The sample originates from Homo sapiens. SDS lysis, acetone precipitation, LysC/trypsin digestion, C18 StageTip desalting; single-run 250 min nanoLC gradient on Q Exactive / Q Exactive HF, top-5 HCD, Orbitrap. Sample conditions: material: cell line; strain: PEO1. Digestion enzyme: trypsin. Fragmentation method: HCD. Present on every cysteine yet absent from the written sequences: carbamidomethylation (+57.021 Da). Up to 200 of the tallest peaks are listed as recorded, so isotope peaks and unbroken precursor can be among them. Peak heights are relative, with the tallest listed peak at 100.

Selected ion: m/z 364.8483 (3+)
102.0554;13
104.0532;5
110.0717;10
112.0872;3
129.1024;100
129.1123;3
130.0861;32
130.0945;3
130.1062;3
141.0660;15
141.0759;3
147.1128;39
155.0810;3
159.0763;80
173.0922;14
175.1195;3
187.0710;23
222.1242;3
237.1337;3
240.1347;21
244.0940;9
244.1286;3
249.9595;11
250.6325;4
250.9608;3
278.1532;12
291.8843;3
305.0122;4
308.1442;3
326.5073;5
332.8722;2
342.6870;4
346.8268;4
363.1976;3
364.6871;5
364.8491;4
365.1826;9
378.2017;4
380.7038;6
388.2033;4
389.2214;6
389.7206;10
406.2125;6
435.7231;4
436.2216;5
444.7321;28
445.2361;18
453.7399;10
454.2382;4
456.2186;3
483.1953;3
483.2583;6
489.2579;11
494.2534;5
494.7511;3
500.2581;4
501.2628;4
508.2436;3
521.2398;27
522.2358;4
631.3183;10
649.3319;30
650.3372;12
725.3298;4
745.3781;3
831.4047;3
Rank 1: DAEKKDQMK
Match confidence: very strong, 99%
Other contenders: none
Modified residues: none
Chemical formula: C44H77N13O17S
Error: -4.6 ppm
Bond coverage: 8 of 8
Source protein: Protein flightless-1 homolog (FLII, Q13045)
Residues: 866-874
Protein's organism: Homo sapiens
Ions assigned:
147.11 y(1)
278.15 y(2)
406.21 y(3)
521.24 y(4)
649.33 y(5)
389.22 y(6)++
453.74 y(7)++
489.26 y(8)++
326.51 y(8)+++
187.07 b(2)
129.10 y(1)-H2O
130.09 y(1)-NH3
388.20 y(3)-H2O
631.32 y(5)-H2O
380.70 y(6)-NH3++
444.73 y(7)-H2O++
159.08 a(2)
364.85 p+++
244.09 internal-DQ
244.13 internal-KD
501.26 internal-EKKD
102.06 immonium E
104.05 immonium M
445.24 y(7)-H2O++ M+1
454.24 y(7)++ M+1
650.34 y(5) M+1